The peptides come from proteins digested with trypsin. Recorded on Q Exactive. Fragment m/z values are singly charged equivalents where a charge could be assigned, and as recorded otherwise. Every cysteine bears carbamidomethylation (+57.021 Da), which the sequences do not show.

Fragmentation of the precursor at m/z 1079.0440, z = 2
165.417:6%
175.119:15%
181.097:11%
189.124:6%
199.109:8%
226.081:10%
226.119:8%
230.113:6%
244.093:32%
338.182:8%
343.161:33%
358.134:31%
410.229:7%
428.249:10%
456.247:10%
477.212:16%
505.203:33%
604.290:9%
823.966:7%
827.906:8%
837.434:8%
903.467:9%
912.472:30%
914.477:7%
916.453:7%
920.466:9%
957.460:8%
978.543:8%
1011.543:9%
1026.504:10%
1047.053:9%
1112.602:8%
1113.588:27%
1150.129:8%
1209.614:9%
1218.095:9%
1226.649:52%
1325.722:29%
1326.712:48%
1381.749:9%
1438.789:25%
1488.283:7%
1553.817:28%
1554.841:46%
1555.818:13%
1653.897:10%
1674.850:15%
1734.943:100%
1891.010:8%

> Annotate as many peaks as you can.
175.119 y1, 338.182 y2, 912.472 y8, 1011.543 y9, 1112.602 y10, 1226.649 y11, 1325.722 y12, 1438.789 y13, 1553.817 y14, 244.093 b2, 358.134 b3, 505.203 b4, 1209.614 y11-NH3, 226.081 b2-H2O, 477.212 a4, 428.249 LVNT internal

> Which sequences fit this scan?
NENFVDLVNTVTSTTLAYR
Chance of being right: 99%

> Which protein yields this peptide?
Elongation factor Ts, mitochondrial (v1g215604, A7SPW6), residues 90 to 108.

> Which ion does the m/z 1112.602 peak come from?
The ion y10 gives the peak at m/z 1112.602; it corresponds to the last 10 residues (TVTSTTLAYR), charge 1+.